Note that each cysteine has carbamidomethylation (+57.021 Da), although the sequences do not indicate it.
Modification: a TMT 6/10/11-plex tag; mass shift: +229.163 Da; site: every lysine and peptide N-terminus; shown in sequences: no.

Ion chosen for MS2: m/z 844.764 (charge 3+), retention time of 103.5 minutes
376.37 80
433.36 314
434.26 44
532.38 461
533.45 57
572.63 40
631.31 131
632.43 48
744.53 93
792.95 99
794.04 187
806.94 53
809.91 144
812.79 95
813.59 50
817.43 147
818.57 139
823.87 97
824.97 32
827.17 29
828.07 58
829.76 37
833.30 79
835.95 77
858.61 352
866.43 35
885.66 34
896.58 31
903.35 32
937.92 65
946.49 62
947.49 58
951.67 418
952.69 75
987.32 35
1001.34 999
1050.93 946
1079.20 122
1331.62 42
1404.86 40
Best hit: HGYGEGAGEGIDDVEWVVGK (fairly high, 90%)
Modifications: only the fixed ones; Elemental formula: C107[13C]8H172N26[15N]2O36; Calculated monoisotopic mass: 2531.2698 Da; Bonds covered: 8 of 19; Protein match: EH domain-containing protein 1 (Ehd1, Q9WVK4); Location: 424-443; Taxon: Mus musculus; Termini: one end was not made by the enzyme; Order not fixed by the main ion series: H1-G10, I11-D13
Peak labels:
* 376.37 = y(1)
* 433.36 = y(2)
* 532.38 = y(3)
* 631.31 = y(4)
* 817.43 = y(5)
* 946.49 = y(6)
* 572.63 = b(10) 2+
* 744.53 = b(13) 2+
* 794.04 = b(14) 2+
* 858.61 = b(15) 2+
* 951.67 = b(16) 2+
* 1001.34 = b(17) 2+
* 1050.93 = b(18) 2+
* 1079.20 = b(19) 2+
* 434.26 = y(2) iso1
* 533.45 = y(3) iso1
* 632.43 = y(4) iso1

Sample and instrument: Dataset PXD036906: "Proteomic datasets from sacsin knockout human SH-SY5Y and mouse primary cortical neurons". The sample was taken from Mus musculus. Protease used: trypsin. Fragmentation was carried out by CID. Fragments were measured at unit resolution, so match them within 0.5 m/z.